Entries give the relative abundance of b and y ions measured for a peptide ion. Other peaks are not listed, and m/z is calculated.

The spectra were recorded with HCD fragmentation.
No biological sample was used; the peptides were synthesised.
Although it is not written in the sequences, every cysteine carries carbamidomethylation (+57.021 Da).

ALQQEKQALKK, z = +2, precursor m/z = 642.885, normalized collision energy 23
1. {147.113, 36} <y(1)>
2. {185.128, 15} <b(2)>
3. {275.208, 34} <y(2)>
4. {313.187, 13} <b(3)>
5. {459.329, 13} <y(4)>
6. {550.825, 82} <y(9) 2+>
7. {569.833, 20} <b(10) 2+>
8. {570.288, 21} <b(5)>
9. {587.388, 11} <y(5)>
10. {607.367, 18} <y(10) 2+>
11. {715.482, 29} <y(6)>
12. {844.525, 31} <y(7)>
13. {897.479, 27} <b(8)>
14. {972.584, 43} <y(8)>
15. {1010.563, 100} <b(9)>
16. {1100.642, 13} <y(9)>
17. {1138.658, 40} <b(10)>

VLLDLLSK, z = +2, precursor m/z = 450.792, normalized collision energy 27
1. {147.113, 1} <y(1)>
2. {213.160, 32} <b(2)>
3. {234.145, 10} <y(2)>
4. {326.244, 1} <b(3)>
5. {344.716, 1} <y(6) 2+>
6. {347.229, 5} <y(3)>
7. {401.258, 2} <y(7) 2+>
8. {441.271, 1} <b(4)>
9. {460.313, 9} <y(4)>
10. {554.355, 1} <b(5)>
11. {575.340, 17} <y(5)>
12. {667.439, 1} <b(6)>
13. {688.424, 100} <y(6)>
14. {801.508, 24} <y(7)>

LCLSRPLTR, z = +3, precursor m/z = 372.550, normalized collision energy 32
1. {175.119, 19} <y(1)>
2. {243.655, 2} <y(4) 2+>
3. {274.122, 8} <b(2)>
4. {276.167, 3} <y(2)>
5. {321.706, 2} <y(5) 2+>
6. {364.200, 1} <b(6) 2+>
7. {365.222, 16} <y(6) 2+>
8. {389.251, 2} <y(3)>
9. {421.764, 62} <y(7) 2+>
10. {471.266, 1} <b(8) 2+>
11. {486.303, 29} <y(4)>
12. {501.779, 100} <y(8) 2+>
13. {727.392, 2} <b(6)>
14. {729.437, 1} <y(6)>

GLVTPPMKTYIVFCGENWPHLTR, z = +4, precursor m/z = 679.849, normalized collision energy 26
1. {171.113, 28} <b(2)>
2. {175.119, 8} <y(1)>
3. {270.181, 22} <b(3)>
4. {276.167, 12} <y(2)>
5. {312.185, 7} <y(5) 2+>
6. {371.229, 35} <b(4)>
7. {423.865, 11} <y(10) 3+>
8. {462.246, 34} <y(7) 2+>
9. {463.262, 6} <b(9) 2+>
10. {472.887, 19} <y(11) 3+>
11. {505.910, 8} <y(12) 3+>
12. {544.794, 7} <b(10) 2+>
13. {555.278, 20} <y(9) 2+>
14. {601.336, 6} <b(11) 2+>
15. {623.362, 61} <y(5)>
16. {635.293, 49} <y(10) 2+>
17. {708.828, 46} <y(11) 2+>
18. {750.371, 12} <y(18) 3+>
19. {758.362, 36} <y(12) 2+>
20. {782.722, 100} <y(19) 3+>
21. {809.442, 8} <y(6)>
22. {814.410, 10} <b(21) 3+>
23. {814.904, 12} <y(13) 2+>
24. {816.405, 33} <y(20) 3+>
25. {849.428, 6} <y(21) 3+>
26. {923.485, 11} <y(7)>
27. {1088.581, 13} <b(10)>
28. {1109.549, 8} <y(9)>
29. {1125.053, 7} <y(18) 2+>
30. {1201.665, 8} <b(11)>

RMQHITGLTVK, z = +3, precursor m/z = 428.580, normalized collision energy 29
1. {147.113, 54} <y(1)>
2. {246.181, 9} <y(2)>
3. {277.137, 41} <b(4) 2+>
4. {288.149, 3} <b(2)>
5. {333.679, 10} <b(5) 2+>
6. {347.229, 5} <y(3)>
7. {384.203, 18} <b(6) 2+>
8. {412.713, 33} <b(7) 2+>
9. {416.207, 32} <b(3)>
10. {469.255, 18} <b(8) 2+>
11. {517.334, 21} <y(5)>
12. {519.779, 13} <b(9) 2+>
13. {553.266, 100} <b(4)>
14. {618.382, 76} <y(6)>
15. {666.350, 7} <b(5)>
16. {731.466, 14} <y(7)>
17. {824.420, 7} <b(7)>

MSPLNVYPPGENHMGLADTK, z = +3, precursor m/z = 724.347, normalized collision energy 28
1. {147.113, 4} <y(1)>
2. {219.080, 4} <b(2)>
3. {248.160, 19} <y(2)>
4. {316.133, 2} <b(3)>
5. {363.187, 1} <y(3)>
6. {429.217, 1} <b(4)>
7. {434.225, 1} <y(4)>
8. {493.740, 1} <y(9) 2+>
9. {543.260, 2} <b(5)>
10. {586.772, 1} <y(11) 2+>
11. {604.330, 3} <y(6)>
12. {635.298, 9} <y(12) 2+>
13. {642.328, 5} <b(6)>
14. {683.825, 100} <y(13) 2+>
15. {735.371, 2} <y(7)>
16. {765.356, 41} <y(14) 2+>
17. {805.391, 1} <b(7)>
18. {814.891, 4} <y(15) 2+>
19. {871.912, 11} <y(16) 2+>
20. {872.429, 12} <y(8)>
21. {976.980, 3} <y(18) 2+>
22. {986.472, 1} <y(9)>
23. {1020.496, 2} <y(19) 2+>
24. {1172.536, 3} <y(11)>
25. {1269.589, 10} <y(12)>
26. {1366.642, 11} <y(13)>
27. {1529.705, 1} <y(14)>

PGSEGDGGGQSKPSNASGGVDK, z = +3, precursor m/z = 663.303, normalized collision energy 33
1. {147.113, 13} <y(1)>
2. {155.081, 19} <b(2)>
3. {242.114, 12} <b(3)>
4. {262.140, 14} <y(2)>
5. {371.156, 14} <b(4)>
6. {418.230, 5} <y(4)>
7. {466.228, 18} <y(10) 2+>
8. {475.251, 9} <y(5)>
9. {530.275, 6} <y(11) 2+>
10. {543.205, 21} <b(6)>
11. {562.283, 16} <y(6)>
12. {633.320, 9} <y(7)>
13. {723.353, 42} <y(16) 2+>
14. {747.363, 8} <y(8)>
15. {780.866, 15} <y(17) 2+>
16. {809.377, 37} <y(18) 2+>
17. {834.395, 10} <y(9)>
18. {842.328, 11} <b(10)>
19. {873.898, 9} <y(19) 2+>
20. {917.414, 27} <y(20) 2+>
21. {929.360, 12} <b(11)>
22. {931.448, 100} <y(10)>
23. {945.925, 51} <y(21) 2+>
24. {1057.454, 8} <b(12)>
25. {1059.543, 6} <y(11)>
26. {1146.575, 7} <y(12)>

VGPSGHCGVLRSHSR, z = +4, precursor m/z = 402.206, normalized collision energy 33
1. {157.097, 14} <b(2)>
2. {175.119, 16} <y(1)>
3. {262.151, 3} <y(2)>
4. {321.675, 2} <y(5) 2+>
5. {378.217, 4} <y(6) 2+>
6. {399.210, 3} <y(3)>
7. {403.540, 21} <y(10) 3+>
8. {422.548, 13} <y(11) 3+>
9. {427.751, 5} <y(7) 2+>
10. {451.558, 23} <y(12) 3+>
11. {456.262, 26} <y(8) 2+>
12. {477.902, 2} <b(14) 3+>
13. {483.909, 22} <y(13) 3+>
14. {486.242, 8} <y(4)>
15. {502.916, 20} <y(14) 3+>
16. {535.262, 2} <b(6)>
17. {536.277, 60} <y(9) 2+>
18. {604.807, 23} <y(10) 2+>
19. {633.318, 44} <y(11) 2+>
20. {672.833, 3} <b(13) 2+>
21. {676.834, 100} <y(12) 2+>
22. {755.427, 2} <y(6)>

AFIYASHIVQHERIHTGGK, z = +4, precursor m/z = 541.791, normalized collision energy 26
1. {147.113, 1} <y(1)>
2. {204.134, 1} <y(2)>
3. {219.113, 21} <b(2)>
4. {261.156, 2} <y(3)>
5. {332.197, 4} <b(3)>
6. {362.203, 1} <y(4)>
7. {384.727, 1} <y(7) 2+>
8. {449.249, 1} <y(8) 2+>
9. {495.260, 1} <b(4)>
10. {504.611, 3} <y(13) 3+>
11. {517.778, 1} <y(9) 2+>
12. {518.272, 1} <b(13) 3+>
13. {533.622, 7} <y(14) 3+>
14. {557.301, 15} <y(15) 3+>
15. {566.297, 1} <b(5)>
16. {581.807, 2} <y(10) 2+>
17. {611.655, 67} <y(16) 3+>
18. {631.342, 3} <y(11) 2+>
19. {649.350, 100} <y(17) 3+>
20. {687.884, 5} <y(12) 2+>
21. {698.373, 8} <y(18) 3+>
22. {756.413, 4} <y(13) 2+>
23. {776.905, 1} <b(13) 2+>
24. {799.929, 5} <y(14) 2+>
25. {835.448, 11} <y(15) 2+>
26. {916.979, 4} <y(16) 2+>

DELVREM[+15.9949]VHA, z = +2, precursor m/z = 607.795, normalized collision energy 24
1. {227.114, 38} <y(2)>
2. {245.077, 8} <b(2)>
3. {326.182, 5} <y(3)>
4. {358.161, 7} <b(3)>
5. {429.219, 1} <y(7) 2+>
6. {445.208, 3} <b(7) 2+>
7. {457.229, 2} <b(4)>
8. {473.218, 2} <y(4)>
9. {485.761, 16} <y(8) 2+>
10. {494.742, 1} <b(8) 2+>
11. {563.271, 100} <b(9) 2+>
12. {602.260, 3} <y(5)>
13. {613.330, 3} <b(5)>
14. {742.373, 3} <b(6)>
15. {758.361, 5} <y(6)>
16. {857.430, 3} <y(7)>
17. {889.408, 6} <b(7)>
18. {970.514, 3} <y(8)>
19. {988.477, 37} <b(8)>

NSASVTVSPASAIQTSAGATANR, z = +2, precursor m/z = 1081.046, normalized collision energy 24
1. {175.119, 4} <y(1)>
2. {289.162, 4} <y(2)>
3. {360.151, 7} <b(4)>
4. {360.199, 5} <y(3)>
5. {459.220, 7} <b(5)>
6. {461.247, 8} <y(4)>
7. {560.267, 11} <b(6)>
8. {589.305, 9} <y(6)>
9. {659.336, 5} <b(7)>
10. {660.342, 5} <y(7)>
11. {708.365, 6} <y(15) 2+>
12. {746.368, 15} <b(8)>
13. {747.374, 14} <y(8)>
14. {751.882, 4} <y(16) 2+>
15. {848.422, 11} <y(9)>
16. {901.474, 5} <y(19) 2+>
17. {976.481, 19} <y(10)>
18. {1072.527, 25} <b(12)>
19. {1089.565, 16} <y(11)>
20. {1160.602, 8} <y(12)>
21. {1185.611, 6} <b(13)>
22. {1247.634, 12} <y(13)>
23. {1415.724, 94} <y(15)>
24. {1502.756, 100} <y(16)>
25. {1601.824, 19} <y(17)>
26. {1702.872, 26} <y(18)>
27. {1801.893, 4} <b(20)>
28. {1801.940, 4} <y(19)>

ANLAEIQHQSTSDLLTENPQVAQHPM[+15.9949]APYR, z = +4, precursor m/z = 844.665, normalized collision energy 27
1. {175.119, 3} <y(1)>
2. {186.087, 25} <b(2)>
3. {299.171, 21} <b(3)>
4. {370.208, 7} <b(4)>
5. {375.684, 3} <y(6) 2+>
6. {435.235, 4} <y(3)>
7. {470.903, 12} <y(12) 3+>
8. {499.251, 9} <b(5)>
9. {506.272, 3} <y(4)>
10. {508.917, 2} <y(13) 3+>
11. {543.761, 4} <y(9) 2+>
12. {593.295, 5} <y(10) 2+>
13. {597.299, 4} <b(11) 2+>
14. {612.335, 5} <b(6)>
15. {623.309, 2} <y(16) 3+>
16. {640.815, 2} <b(12) 2+>
17. {657.325, 4} <y(11) 2+>
18. {698.329, 59} <b(13) 2+>
19. {699.346, 12} <y(18) 3+>
20. {705.851, 100} <y(12) 2+>
21. {728.357, 2} <y(19) 3+>
22. {750.360, 25} <y(6)>
23. {754.871, 26} <b(14) 2+>
24. {762.872, 44} <y(13) 2+>
25. {811.413, 8} <b(15) 2+>
26. {827.394, 40} <y(14) 2+>
27. {861.936, 10} <b(16) 2+>
28. {877.453, 3} <b(8)>
29. {877.918, 80} <y(15) 2+>
30. {879.422, 12} <y(23) 3+>
31. {887.419, 10} <y(7)>
32. {926.458, 7} <b(17) 2+>
33. {934.460, 37} <y(16) 2+>
34. {959.803, 3} <y(25) 3+>
35. {983.479, 3} <b(18) 2+>
36. {991.002, 4} <y(17) 2+>
37. {1002.817, 7} <y(26) 3+>
38. {1005.511, 9} <b(9)>
39. {1015.478, 7} <y(8)>
40. {1026.496, 18} <y(27) 3+>
41. {1032.006, 3} <b(19) 2+>
42. {1048.515, 6} <y(18) 2+>
43. {1064.191, 5} <y(28) 3+>
44. {1086.515, 10} <y(9)>
45. {1092.031, 7} <y(19) 2+>
46. {1092.543, 12} <b(10)>
47. {1142.555, 3} <y(20) 2+>
48. {1185.583, 4} <y(10)>
49. {1186.071, 2} <y(21) 2+>
50. {1193.591, 3} <b(11)>
51. {1395.650, 10} <b(13)>
52. {1410.695, 4} <y(12)>
53. {1508.734, 6} <b(14)>
54. {1621.818, 5} <b(15)>

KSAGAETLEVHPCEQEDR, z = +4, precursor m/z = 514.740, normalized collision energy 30
1. {175.119, 10} <y(1)>
2. {272.640, 3} <b(6) 2+>
3. {290.146, 8} <y(2)>
4. {323.164, 4} <b(7) 2+>
5. {344.193, 5} <b(4)>
6. {415.230, 21} <b(5)>
7. {419.188, 7} <y(3)>
8. {467.190, 24} <y(7) 2+>
9. {471.214, 8} <y(11) 3+>
10. {535.720, 22} <y(8) 2+>
11. {544.273, 24} <b(6)>
12. {547.247, 5} <y(4)>
13. {585.254, 19} <y(9) 2+>
14. {643.287, 100} <y(17) 3+>
15. {645.320, 29} <b(7)>
16. {649.775, 57} <y(10) 2+>
17. {706.317, 33} <y(11) 2+>
18. {756.841, 25} <y(12) 2+>
19. {836.320, 4} <y(6)>
20. {933.373, 45} <y(7)>
21. {1070.432, 5} <y(8)>

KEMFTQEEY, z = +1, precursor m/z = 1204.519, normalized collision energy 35
1. {182.081, 43} <y(1)>
2. {258.145, 74} <b(2)>
3. {311.124, 7} <y(2)>
4. {389.185, 80} <b(3)>
5. {440.166, 11} <y(3)>
6. {536.254, 100} <b(4)>
7. {568.225, 9} <y(4)>
8. {637.301, 77} <b(5)>
9. {669.273, 9} <y(5)>
10. {765.360, 59} <b(6)>
11. {816.341, 6} <y(6)>
12. {894.403, 73} <b(7)>
13. {947.382, 5} <y(7)>
14. {1023.445, 59} <b(8)>